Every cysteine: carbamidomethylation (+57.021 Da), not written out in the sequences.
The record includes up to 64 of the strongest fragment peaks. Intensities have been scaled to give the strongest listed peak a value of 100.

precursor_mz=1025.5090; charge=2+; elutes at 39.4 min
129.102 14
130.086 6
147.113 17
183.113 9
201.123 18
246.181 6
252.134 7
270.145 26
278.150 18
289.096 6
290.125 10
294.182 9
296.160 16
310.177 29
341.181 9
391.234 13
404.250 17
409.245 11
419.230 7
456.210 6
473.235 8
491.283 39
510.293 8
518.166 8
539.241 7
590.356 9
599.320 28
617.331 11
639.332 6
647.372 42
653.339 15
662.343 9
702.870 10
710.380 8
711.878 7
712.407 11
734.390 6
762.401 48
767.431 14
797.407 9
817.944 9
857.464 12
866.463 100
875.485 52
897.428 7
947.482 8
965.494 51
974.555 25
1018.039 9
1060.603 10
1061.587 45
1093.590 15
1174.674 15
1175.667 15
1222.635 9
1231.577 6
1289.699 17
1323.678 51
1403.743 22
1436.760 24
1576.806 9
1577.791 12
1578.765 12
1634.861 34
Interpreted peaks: [(129.102, "y1-H2O"), (130.086, "y1-NH3"), (147.113, "y1"), (183.113, "b2-H2O"), (201.123, "b2"), (246.181, "y2"), (404.250, "y4"), (491.283, "y5"), (590.356, "y6"), (647.372, "y7"), (762.401, "y8"), (857.464, "y9-H2O"), (875.485, "y9"), (974.555, "y10"), (1061.587, "y11"), (1174.674, "y12"), (1175.667, "y12 iso1"), (1289.699, "y13"), (1403.743, "y14")]
Possible peptides:
1. VTATNCNDLSVIN(deam)GVSGTVK (prob. 99%)
Modifications: deamidation on N13
Molecular formula: C84H144N24O33S
Error: -0.7 ppm
Explained intensity: 38%
Bond coverage: 14 of 19
Order taken from the database: V1-T2, A3-C6, G17-T18

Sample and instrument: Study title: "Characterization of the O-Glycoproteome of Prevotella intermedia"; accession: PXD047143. Species sampled: Prevotella intermedia ATCC 25611 = DSM 20706. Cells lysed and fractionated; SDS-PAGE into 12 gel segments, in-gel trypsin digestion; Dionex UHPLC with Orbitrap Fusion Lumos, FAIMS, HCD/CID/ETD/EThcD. Sample details: strain: ATCC 25611. The sample was digested using trypsin. Instrument = Orbitrap Fusion Lumos.